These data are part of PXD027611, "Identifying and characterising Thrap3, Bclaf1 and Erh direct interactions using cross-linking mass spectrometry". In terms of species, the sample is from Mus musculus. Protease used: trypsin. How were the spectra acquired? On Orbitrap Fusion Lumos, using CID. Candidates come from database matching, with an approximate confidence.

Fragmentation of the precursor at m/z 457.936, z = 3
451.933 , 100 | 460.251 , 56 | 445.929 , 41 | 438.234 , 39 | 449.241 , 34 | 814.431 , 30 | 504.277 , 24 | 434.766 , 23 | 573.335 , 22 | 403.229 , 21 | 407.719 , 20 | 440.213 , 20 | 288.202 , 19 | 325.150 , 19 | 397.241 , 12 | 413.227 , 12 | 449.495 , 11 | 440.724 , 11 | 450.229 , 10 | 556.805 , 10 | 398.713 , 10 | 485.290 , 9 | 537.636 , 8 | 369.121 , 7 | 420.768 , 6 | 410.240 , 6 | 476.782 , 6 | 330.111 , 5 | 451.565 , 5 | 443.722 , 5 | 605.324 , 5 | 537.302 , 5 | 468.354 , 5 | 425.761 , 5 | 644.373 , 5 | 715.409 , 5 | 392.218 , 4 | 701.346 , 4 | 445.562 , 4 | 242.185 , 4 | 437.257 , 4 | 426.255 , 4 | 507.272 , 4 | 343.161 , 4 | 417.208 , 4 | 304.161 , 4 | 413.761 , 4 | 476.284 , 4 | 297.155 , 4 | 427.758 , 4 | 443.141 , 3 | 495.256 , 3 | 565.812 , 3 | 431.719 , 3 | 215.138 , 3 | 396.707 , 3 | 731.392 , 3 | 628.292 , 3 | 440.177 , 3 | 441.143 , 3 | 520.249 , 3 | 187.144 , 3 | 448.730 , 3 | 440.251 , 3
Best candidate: LKLIANNTTVER (almost certain)
Mods: none; Bond coverage: 7 of 11; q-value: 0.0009; From protein: Actin-like protein 6A (Actl6a, Q9Z2N8); Observed mass: 1370.786 Da
Fragment matches: 242.185 -> b(2), 304.161 -> y(2), 403.229 -> y(3), 417.208 -> y(7)++, 425.761 -> b(8)-H2O++, 426.255 -> b(8)-NH3++, 434.766 -> b(8)++, 443.722 -> y(8)-H2O++, 451.933 -> precursor-H2O+++, 468.354 -> b(4), 476.284 -> b(9)-H2O++, 485.290 -> b(9)++, 504.277 -> y(4), 556.805 -> y(10)-H2O++, 565.812 -> y(10)++, 605.324 -> y(5)